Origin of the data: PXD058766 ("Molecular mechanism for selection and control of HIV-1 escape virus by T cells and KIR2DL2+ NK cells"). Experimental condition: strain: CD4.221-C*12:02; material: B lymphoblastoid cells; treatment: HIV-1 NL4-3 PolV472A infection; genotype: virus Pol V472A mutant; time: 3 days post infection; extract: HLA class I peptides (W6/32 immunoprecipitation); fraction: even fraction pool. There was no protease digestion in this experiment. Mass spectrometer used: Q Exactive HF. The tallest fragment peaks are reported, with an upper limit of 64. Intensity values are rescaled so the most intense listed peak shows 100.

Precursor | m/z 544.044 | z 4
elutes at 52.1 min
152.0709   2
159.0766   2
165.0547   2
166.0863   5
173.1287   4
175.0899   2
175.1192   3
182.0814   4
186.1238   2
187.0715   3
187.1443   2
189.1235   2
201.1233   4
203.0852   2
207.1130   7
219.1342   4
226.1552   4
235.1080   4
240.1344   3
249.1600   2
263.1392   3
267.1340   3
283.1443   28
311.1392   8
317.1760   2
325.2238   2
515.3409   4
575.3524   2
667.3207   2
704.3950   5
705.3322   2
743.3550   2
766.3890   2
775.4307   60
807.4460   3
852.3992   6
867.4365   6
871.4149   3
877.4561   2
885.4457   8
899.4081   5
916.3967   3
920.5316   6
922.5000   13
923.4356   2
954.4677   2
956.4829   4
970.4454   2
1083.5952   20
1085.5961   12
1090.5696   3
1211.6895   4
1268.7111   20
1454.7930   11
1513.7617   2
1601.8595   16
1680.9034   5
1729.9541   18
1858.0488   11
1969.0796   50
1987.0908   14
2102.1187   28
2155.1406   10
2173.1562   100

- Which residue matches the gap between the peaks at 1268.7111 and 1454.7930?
  With a residue mass of 186.0793, tryptophan (W) matches the gap of 186.0819.

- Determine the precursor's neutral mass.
  It comes to 2172.147 Da, via (m/z − 1.00728) × 4.

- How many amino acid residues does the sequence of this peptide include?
  It contains 17 residues.

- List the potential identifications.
  - ADEKKFWGKYLYEIARR (99%)

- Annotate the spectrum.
  159.0766: a2
175.1192: y1
187.0715: b2
515.3409: y4
807.4460: y6
877.4561: b14-H2O++
920.5316: y7
1083.5952: y8
1090.5696: b9
1211.6895: y9
1268.7111: y10
1454.7930: y11
1601.8595: y12
1729.9541: y13
1858.0488: y14
1969.0796: y15-H2O
1987.0908: y15
2102.1187: y16
2173.1562: precursor
Another precursor seems to contribute: YFAERVTSL (2+, m/z 543.29): y2 219.1342, b2 311.1392, y5 575.3524, b5 667.3207, y6 704.3950, b6 766.3890, y7 775.4307, b7 867.4365, y8 922.5000, b8 954.4677